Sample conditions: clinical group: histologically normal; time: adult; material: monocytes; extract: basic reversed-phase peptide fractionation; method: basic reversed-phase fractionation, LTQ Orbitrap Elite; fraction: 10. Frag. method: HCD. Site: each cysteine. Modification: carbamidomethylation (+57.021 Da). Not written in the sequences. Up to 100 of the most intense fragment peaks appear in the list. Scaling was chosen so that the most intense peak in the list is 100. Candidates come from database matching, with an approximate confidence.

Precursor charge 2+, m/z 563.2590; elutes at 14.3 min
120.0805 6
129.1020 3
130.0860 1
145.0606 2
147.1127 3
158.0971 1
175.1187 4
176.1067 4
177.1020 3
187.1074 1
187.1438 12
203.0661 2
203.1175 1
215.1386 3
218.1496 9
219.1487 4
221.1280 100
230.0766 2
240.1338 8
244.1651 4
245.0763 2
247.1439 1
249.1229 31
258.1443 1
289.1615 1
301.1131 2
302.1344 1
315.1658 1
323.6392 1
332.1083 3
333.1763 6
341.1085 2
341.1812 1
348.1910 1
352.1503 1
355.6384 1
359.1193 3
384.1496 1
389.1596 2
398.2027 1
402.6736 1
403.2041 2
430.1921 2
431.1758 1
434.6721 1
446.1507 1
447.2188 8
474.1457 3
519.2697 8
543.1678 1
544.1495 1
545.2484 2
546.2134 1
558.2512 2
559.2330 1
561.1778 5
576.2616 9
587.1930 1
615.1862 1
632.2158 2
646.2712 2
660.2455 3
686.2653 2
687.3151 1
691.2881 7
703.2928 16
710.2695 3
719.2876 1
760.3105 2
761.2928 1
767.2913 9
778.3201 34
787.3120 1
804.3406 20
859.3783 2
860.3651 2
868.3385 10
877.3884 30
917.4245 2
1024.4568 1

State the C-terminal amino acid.
Lysine, K.

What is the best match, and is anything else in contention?
TFVSDENDAK
Certainty: 99%

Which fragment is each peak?
147.1127 is y1 +K, 218.1496 is y2 +A, 333.1763 is y3 +D, 447.2188 is y4 +N, 576.2616 is y5 +E, 691.2881 is y6 +D, 778.3201 is y7 +S, 877.3884 is y8 +V, 1024.4568 is y9 +F, 249.1229 is b2 +TF, 348.1910 is b3 +V, 129.1020 is y1-H2O, 130.0860 is y1-NH3, 315.1658 is y3-H2O, 430.1921 is y4-NH3, 558.2512 is y5-H2O, 559.2330 is y5-NH3, 760.3105 is y7-H2O, 761.2928 is y7-NH3, 859.3783 is y8-H2O, 860.3651 is y8-NH3, 221.1280 is a2, 187.1074 is internal VS, 203.0661 is internal SD, 219.1487 is internal FV-CO, 230.0766 is internal ND, 245.0763 is internal DE, 247.1439 is internal FV, 301.1131 is internal NDA, 302.1344 is internal VSD, 332.1083 is internal SDE, 341.1085 is internal DEN-H2O, 359.1193 is internal DEN, 431.1758 is internal VSDE, 446.1507 is internal SDEN, 474.1457 is internal DEND, 120.0805 is imm(F)